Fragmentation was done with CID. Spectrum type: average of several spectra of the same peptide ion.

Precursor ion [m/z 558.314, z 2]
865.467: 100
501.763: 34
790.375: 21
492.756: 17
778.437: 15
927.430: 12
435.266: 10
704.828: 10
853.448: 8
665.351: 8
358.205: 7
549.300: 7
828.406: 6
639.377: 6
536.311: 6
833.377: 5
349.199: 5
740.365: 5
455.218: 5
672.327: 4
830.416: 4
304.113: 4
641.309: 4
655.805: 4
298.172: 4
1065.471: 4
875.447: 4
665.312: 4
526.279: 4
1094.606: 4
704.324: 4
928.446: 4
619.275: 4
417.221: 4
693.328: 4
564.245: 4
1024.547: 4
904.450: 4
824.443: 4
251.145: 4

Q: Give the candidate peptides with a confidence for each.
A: IHSLETFLR
Reliability: 99%

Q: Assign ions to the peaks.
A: 251.145 = b2; 435.266 = y3; 492.756 = y8-H2O²⁺; 501.763 = y8²⁺; 536.311 = y4; 549.300 = precursor-H2O²⁺; 665.351 = y5; 778.437 = y6; 828.406 = b7; 865.467 = y7

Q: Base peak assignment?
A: The identity of the m/z 865.467 peak is y7: the last 7 residues (SLETFLR), charge 1+.